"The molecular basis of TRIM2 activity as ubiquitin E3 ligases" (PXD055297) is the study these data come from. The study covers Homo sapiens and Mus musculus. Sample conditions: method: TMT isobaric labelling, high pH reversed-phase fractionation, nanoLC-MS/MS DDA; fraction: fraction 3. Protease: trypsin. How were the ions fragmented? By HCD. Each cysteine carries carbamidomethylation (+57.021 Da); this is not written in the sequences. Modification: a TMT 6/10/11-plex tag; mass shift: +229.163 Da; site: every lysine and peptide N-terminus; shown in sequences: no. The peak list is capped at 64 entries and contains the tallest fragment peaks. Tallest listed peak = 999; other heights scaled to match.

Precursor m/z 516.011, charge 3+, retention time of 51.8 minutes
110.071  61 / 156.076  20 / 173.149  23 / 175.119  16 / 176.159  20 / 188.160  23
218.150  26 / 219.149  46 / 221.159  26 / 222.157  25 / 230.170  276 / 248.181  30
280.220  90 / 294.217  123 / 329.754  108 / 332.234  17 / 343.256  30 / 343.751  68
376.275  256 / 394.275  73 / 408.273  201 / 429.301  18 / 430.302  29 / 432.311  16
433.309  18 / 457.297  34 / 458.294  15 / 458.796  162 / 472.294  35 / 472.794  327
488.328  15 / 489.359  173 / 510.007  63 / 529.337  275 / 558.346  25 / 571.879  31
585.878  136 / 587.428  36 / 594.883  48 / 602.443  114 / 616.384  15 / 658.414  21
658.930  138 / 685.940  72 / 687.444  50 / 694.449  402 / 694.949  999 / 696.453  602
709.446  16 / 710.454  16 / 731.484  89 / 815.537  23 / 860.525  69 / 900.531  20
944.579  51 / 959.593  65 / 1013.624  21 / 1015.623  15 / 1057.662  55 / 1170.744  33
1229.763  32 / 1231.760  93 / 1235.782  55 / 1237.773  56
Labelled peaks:
m/z 376.275: y1 +K
m/z 489.359: y2 +I
m/z 602.443: y3 +L
m/z 731.484: y4 +E
m/z 860.525: y5 +E
m/z 959.593: y6 +V
m/z 587.428: b1 +K
m/z 294.217: b1^2
m/z 343.751: b2^2 +V
m/z 815.537: b3 +E
m/z 408.273: b3^2
m/z 944.579: b4 +E
m/z 472.794: b4^2
m/z 1057.662: b5 +L
m/z 529.337: b5^2
m/z 1170.744: b6 +I
m/z 585.878: b6^2
m/z 510.007: precursor-H2O^3
m/z 230.170: cleaved tag
Call: KVEELIK, 45%; alternatively KVEEILK, 25%; alternatively KVEELLK, 15%; alternatively KVEEIIK, 15%
These differ only by I and L, which have the same mass.
Precursor neutral mass: 1545.011 Da